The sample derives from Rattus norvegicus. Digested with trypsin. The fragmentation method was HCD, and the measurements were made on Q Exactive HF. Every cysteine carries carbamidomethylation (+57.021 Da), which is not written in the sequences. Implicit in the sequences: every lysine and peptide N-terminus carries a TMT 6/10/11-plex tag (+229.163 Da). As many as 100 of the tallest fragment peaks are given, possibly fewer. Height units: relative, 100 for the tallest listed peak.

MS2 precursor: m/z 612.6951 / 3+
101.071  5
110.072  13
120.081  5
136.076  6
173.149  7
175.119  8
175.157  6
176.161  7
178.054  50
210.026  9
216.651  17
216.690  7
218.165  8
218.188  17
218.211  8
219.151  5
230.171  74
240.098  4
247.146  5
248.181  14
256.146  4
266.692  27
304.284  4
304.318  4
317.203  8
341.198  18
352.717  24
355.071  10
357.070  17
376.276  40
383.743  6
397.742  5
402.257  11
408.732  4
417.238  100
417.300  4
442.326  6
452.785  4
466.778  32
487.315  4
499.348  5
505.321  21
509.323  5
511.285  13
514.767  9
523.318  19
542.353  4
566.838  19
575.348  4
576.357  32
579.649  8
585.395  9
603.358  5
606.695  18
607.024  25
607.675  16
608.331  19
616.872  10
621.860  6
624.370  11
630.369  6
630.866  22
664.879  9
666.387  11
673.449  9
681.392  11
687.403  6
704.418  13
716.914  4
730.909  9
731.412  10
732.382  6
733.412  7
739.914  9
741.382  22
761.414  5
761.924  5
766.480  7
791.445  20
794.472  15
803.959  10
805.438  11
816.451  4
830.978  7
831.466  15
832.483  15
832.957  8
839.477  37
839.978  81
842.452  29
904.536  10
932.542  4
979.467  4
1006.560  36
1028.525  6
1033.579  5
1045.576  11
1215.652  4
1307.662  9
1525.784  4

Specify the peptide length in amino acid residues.
It has 10 residues.

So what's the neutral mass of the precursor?
Mass (neutral) 1835.063 Da, computed as (m/z − 1.00728) × 3.

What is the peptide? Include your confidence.
1) SKEELSQAEK, 0.99

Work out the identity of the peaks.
{"imm. Q": 101.071, "intact tag": 230.171, "b1": 317.203, "y4++": 352.717, "y1": 376.276, "b3++": 402.257, "b4++": 466.778, "y2-H2O": 487.315, "y2": 505.321, "b5++": 523.318, "b6++": 566.838, "y3": 576.357, "p-H2O+++": 606.695, "p-NH3+++": 607.024, "b7-H2O++": 621.860, "b7++": 630.866, "b8++": 666.387, "y4": 704.418, "b9++": 730.909, "b9++ isotope": 731.412, "y5": 791.445, "y6": 904.536, "b4": 932.542, "y7": 1033.579}

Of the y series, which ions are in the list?
y1, y2, y3, y4, y5, y6 and y7.